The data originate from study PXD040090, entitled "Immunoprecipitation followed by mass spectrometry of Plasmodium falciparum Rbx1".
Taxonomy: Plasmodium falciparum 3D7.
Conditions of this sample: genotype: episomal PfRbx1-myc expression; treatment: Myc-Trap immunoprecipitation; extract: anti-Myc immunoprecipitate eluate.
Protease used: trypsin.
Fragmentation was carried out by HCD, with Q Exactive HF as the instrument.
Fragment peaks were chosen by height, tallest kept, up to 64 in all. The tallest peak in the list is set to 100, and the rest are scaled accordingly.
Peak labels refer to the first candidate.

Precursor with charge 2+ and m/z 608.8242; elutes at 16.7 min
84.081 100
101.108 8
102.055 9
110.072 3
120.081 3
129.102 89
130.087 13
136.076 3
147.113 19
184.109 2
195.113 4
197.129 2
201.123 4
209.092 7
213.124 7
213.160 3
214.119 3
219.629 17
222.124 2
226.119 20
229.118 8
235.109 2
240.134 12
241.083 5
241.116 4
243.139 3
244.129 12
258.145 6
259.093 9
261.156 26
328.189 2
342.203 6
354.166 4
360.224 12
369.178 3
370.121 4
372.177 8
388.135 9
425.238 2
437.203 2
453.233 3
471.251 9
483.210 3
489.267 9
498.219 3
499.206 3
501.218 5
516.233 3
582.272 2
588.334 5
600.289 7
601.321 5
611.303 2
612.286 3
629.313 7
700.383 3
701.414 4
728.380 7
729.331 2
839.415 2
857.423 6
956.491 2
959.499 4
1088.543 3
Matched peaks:
147.113,y1
261.156,y2
360.224,y3
489.267,y4
588.334,y5
701.414,y6
959.499,y8
1088.543,y9
258.145,b2
516.233,b4
629.313,b5
728.380,b6
857.423,b7
956.491,b8
129.102,y1-H2O
130.087,y1-NH3
244.129,y2-NH3
471.251,y4-H2O
342.203,y6-H2O^2
240.134,b2-H2O
241.116,b2-NH3
369.178,b3-H2O
498.219,b4-H2O
499.206,b4-NH3
611.303,b5-H2O
612.286,b5-NH3
839.415,b7-H2O
101.108,a1
601.321,a5
700.383,a6
328.189,VEV internal
354.166,EEL-H2O internal
370.121,EEE-H2O internal
372.177,EEL internal
388.135,EEE internal
501.218,EEEL internal
84.081,K-NH3 immonium
102.055,E immonium
Proposed sequence: KEEELVEVNK, secure, 99%
PTMs: none
Theoretical neutral mass: 1215.6347 Da
Explained intensity: 77%
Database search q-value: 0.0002
Stretches of unproven order: none